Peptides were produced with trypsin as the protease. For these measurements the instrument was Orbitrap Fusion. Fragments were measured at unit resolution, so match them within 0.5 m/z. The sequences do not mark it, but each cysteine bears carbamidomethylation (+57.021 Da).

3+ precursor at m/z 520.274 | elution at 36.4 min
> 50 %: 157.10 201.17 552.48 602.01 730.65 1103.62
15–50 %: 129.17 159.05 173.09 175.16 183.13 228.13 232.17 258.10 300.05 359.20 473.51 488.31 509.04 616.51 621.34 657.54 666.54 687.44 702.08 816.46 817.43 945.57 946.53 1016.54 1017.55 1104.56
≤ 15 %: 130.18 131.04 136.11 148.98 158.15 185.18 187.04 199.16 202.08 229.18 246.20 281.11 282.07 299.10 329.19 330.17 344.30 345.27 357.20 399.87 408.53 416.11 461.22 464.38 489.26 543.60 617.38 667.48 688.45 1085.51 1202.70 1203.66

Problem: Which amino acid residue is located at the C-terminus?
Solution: That is arginine (R).

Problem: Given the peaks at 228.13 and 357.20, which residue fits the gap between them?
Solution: That is a gap of 129.07, so it matches glutamate (E) (residue mass 129.04).

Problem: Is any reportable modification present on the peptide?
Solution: None to report.

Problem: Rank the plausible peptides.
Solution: VGAEVSAEEAKELAR (firm)

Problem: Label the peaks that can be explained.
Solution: 552.48 = y10++, 1103.62 = y10+, 602.01 = y11++, 730.65 = y14++, 157.10 = b2+, 129.17 = a2+, 816.46 = y7+, 687.44 = y6+, 666.54 = y12++, 945.57 = y8+, 1104.56 = y10+ isotope, 488.31 = y4+, 1016.54 = y9+, 616.51 = y5+, 509.04 = y9++, 175.16 = y1+, 657.54 = b13++ or y12-H2O++, 359.20 = y3+, 946.53 = y8+ isotope, 1017.55 = y9+ isotope, 817.43 = y7+ isotope, 228.13 = b3+, 473.51 = y8++, 702.08 = y13++, 329.19 = a4+, 464.38 = y8-H2O++, 357.20 = b4+, 399.87 = y7-H2O++, 1202.70 = y11+, 688.45 = y6+ isotope, 617.38 = y5+ isotope, 344.30 = y6++, 246.20 = y2+, 489.26 = y4+ isotope, 1203.66 = y11+ isotope, 1085.51 = y10-H2O+